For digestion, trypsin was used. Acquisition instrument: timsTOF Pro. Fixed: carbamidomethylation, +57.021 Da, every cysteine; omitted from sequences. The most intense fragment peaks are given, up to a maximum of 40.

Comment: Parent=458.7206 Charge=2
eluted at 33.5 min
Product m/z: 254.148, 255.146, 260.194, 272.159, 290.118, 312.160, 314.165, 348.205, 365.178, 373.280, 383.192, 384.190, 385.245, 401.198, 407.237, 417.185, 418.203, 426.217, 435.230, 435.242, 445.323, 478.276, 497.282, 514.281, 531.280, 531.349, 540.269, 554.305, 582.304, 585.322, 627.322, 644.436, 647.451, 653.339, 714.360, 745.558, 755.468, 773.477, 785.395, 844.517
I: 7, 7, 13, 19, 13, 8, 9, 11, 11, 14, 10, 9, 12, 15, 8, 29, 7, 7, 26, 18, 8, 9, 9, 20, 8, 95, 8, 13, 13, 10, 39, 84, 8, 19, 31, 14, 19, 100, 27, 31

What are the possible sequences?
MASPLHFGG
Reliability: 0.98
Not ruled out: none

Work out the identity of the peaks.
290.118: b3
314.165: y6^2
384.190: y8-H2O^2
417.185: y4
627.322: y6
714.360: y7
785.395: y8

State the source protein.
Glucose / sorbosone dehydrogenase (CCNA_01575, A0A0H3C7S1), residues 178 to 186.

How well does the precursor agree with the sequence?
Compared with the calculated m/z (458.7209), the error amounts to -0.7 ppm.

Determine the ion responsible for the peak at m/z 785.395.
At m/z 785.395: y8, corresponding to the last 8 residues (ASPLHFGG), charge 1+.

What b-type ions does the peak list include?
b3.